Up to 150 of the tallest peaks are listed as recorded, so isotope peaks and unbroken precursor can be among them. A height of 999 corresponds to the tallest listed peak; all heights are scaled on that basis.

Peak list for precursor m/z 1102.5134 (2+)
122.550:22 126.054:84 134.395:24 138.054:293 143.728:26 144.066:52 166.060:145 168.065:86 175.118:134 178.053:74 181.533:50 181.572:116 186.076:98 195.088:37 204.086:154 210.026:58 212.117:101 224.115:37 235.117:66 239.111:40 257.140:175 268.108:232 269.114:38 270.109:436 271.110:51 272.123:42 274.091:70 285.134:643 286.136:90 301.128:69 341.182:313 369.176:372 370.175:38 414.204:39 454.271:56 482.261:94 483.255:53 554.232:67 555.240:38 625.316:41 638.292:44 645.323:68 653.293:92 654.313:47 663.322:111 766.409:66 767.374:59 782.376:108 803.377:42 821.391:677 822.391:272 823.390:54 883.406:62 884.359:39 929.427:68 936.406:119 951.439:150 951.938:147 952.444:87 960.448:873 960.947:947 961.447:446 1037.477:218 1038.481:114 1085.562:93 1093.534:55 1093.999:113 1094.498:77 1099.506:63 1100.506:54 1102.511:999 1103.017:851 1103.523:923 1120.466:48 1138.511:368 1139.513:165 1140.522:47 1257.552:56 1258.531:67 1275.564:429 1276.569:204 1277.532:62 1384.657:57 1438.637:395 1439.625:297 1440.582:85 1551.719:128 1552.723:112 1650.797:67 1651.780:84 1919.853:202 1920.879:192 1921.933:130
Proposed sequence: FHPGDVIYHTTDGTGGCISAR [99%]
Elemental formula: C95H142N28O31S
Monoisotopic mass: 2203.0117 Da
Error: +0.3 ppm
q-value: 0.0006
Source protein: Mucin-5AC (MUC5AC, P98088)
Protein's organism: Homo sapiens
Observed mass: 2203.012 Da
Residues whose order the peaks leave open: F1-H2, P3-G4, G13-T14, G15-A20
Labelled peaks:
y1+	175.118
int. HP	235.117
int. HT	239.111
a2+	257.140
int. PGD	270.109
int. PGD isotope	271.110
int. GDV	272.123
b2+	285.134
b2+ isotope	286.136
int. YH	301.128
int. PGDV	369.176
int. PGDVI	482.261
b5+	554.232
b5+ isotope	555.240
y13++	638.292
y7-H2O+	645.323
b6+	653.293
y7+	663.322
y15-H2O++	767.374
y9-H2O+	803.377
y9+	821.391
y9+ isotope	822.391
y9+ 2nd isotope	823.390
y17++	883.406
y10+	936.406
y19-H2O++	951.439
y19-H2O++ isotope	951.938
y19-H2O++ 2nd isotope	952.444
y19++	960.448
y19++ isotope	960.947
y19++ 2nd isotope	961.447
y11+	1037.477
y11+ isotope	1038.481
precursor-NH3++	1093.999
precursor-NH3++ isotope	1094.498
precursor++	1102.511
precursor++ isotope	1103.017
precursor++ 2nd isotope	1103.523
y12+	1138.511
y12+ isotope	1139.513
y12+ 2nd isotope	1140.522
y13-H2O+	1257.552
y13-NH3+	1258.531
y13+	1275.564
y13+ isotope	1276.569
y14+	1438.637
y15+	1551.719
y15+ isotope	1552.723
y16+	1650.797
y19+	1919.853

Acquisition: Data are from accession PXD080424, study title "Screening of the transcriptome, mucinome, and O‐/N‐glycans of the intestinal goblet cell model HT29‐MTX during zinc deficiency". Material from Homo sapiens was analysed. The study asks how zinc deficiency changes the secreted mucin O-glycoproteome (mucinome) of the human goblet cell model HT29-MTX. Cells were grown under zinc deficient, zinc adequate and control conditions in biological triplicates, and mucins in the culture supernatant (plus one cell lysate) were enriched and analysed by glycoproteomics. The proteins had been digested by trypsin. Setup: Orbitrap Eclipse, HCD.